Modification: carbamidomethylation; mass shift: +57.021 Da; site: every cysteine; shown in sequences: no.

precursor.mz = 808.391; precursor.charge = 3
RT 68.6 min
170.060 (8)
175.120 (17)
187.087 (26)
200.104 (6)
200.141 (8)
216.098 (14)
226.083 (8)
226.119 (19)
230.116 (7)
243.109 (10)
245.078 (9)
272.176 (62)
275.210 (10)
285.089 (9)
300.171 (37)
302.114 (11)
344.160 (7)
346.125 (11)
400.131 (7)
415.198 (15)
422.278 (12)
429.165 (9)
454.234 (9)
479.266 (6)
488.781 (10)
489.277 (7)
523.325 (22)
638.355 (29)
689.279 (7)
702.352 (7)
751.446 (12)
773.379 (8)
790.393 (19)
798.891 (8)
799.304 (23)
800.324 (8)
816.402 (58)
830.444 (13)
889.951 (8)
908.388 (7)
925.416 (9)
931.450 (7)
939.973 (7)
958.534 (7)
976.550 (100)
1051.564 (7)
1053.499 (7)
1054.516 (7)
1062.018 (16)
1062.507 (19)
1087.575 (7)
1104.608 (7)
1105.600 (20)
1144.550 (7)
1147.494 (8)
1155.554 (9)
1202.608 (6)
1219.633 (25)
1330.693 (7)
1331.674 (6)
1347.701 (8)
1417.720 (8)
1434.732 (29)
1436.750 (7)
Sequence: IWDETTN[+0.9840]QSKNEPQIDTFKK (prob. 70%); or IWDETTNQ[+0.9840]SKNEPQIDTFKK (prob. 15%); or another sequence or form (prob. 15%)
Too few site-determining ions to place the modification firmly.
Explained peaks for the leading candidate:
170.060 (8) ?
175.120 (17) ?
187.087 (26) ?
200.104 (6) ?
200.141 (8) ?
216.098 (14) internal QS
226.083 (8) ?
226.119 (19) internal PQ
230.116 (7) ?
243.109 (10) ?
245.078 (9) internal DE
272.176 (62) a2
275.210 (10) y2
285.089 (9) ?
300.171 (37) b2
302.114 (11) internal WD
344.160 (7) ?
346.125 (11) internal DET
400.131 (7) ?
415.198 (15) b3
422.278 (12) y3
429.165 (9) ?
454.234 (9) internal PQID
479.266 (6) ?
488.781 (10) y8 2+
489.277 (7) ?
523.325 (22) y4
638.355 (29) y5
689.279 (7) ?
702.352 (7) internal PQIDTF
751.446 (12) y6
773.379 (8) ?
790.393 (19) ?
798.891 (8) ?
799.304 (23) ?
800.324 (8) ?
816.402 (58) ?
830.444 (13) ?
889.951 (8) y15 2+
908.388 (7) ?
925.416 (9) ?
931.450 (7) ?
939.973 (7) ?
958.534 (7) y8-H2O
976.550 (100) y8
1051.564 (7) ?
1053.499 (7) y18-H2O 2+
1054.516 (7) ?
1062.018 (16) ?
1062.507 (19) y18 2+
1087.575 (7) y9-H2O
1104.608 (7) ?
1105.600 (20) y9
1144.550 (7) ?
1147.494 (8) ?
1155.554 (9) y19 2+
1202.608 (6) y10-NH3
1219.633 (25) y10
1330.693 (7) y11-NH3
1331.674 (6) ?
1347.701 (8) ?
1417.720 (8) y12-NH3
1434.732 (29) ?
1436.750 (7) ?

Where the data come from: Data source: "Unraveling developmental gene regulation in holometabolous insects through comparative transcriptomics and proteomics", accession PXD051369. Biological source: Bombyx mori. Sample details: material: whole animal; time: egg, freshly laid (white); stage: egg. The protein sample was treated with trypsin for digestion. The mass spectrometer used was Orbitrap Exploris 480, with HCD as the fragmentation method.